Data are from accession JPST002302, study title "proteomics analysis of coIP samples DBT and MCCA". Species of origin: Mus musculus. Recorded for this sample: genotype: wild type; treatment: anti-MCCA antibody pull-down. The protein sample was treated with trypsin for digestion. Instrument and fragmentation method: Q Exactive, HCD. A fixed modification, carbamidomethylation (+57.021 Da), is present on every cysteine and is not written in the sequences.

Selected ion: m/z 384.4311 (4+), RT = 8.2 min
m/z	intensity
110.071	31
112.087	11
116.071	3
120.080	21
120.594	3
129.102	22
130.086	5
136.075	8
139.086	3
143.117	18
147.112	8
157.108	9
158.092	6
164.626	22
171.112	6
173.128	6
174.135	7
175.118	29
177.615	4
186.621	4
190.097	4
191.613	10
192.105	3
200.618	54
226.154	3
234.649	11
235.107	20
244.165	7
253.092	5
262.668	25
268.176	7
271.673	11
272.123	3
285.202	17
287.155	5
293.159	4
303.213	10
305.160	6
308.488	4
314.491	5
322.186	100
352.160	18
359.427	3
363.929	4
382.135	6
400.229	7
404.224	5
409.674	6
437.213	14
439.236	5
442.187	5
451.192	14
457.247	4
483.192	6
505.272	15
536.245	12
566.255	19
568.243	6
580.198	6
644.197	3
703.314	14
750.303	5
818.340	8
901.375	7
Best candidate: RKN[Deamidated]GLM[Oxidation]DHEDFR
Certainty: firm, 99%
PTMs: deamidation on N3 and oxidation on M6; Molecular formula: C63H99N21O22S; Monoisotopic mass: 1533.6994 Da; Protein's organism: Mus musculus; Observed mass: 1533.695 Da; Order not fixed by the main ion series: R1-K2
Annotation: immonium H = 110.071, immonium R-NH3 = 112.087, immonium F = 120.080, internal GL-CO = 143.117, y1-H2O = 157.108, y1-NH3 = 158.092, internal GL = 171.112, y1 = 175.118, b3-H2O++ = 191.613, b3-NH3++ = 192.105, b3++ = 200.618, y5+++ = 235.107, internal DH = 253.092, b2-NH3 = 268.176, b2 = 285.202, y2-NH3 = 305.160, y2 = 322.186, y5++ = 352.160, internal DHE = 382.135, b3 = 400.229, y6++ = 409.674, y3 = 437.213, b4-H2O = 439.236, y7-CH4SO++ = 451.192, b4 = 457.247, y7++ = 483.192, y9-CH4SO++ = 536.245, y4 = 566.255, y9++ = 568.243, y5 = 703.314, y6 = 818.340, y7-CH4SO = 901.375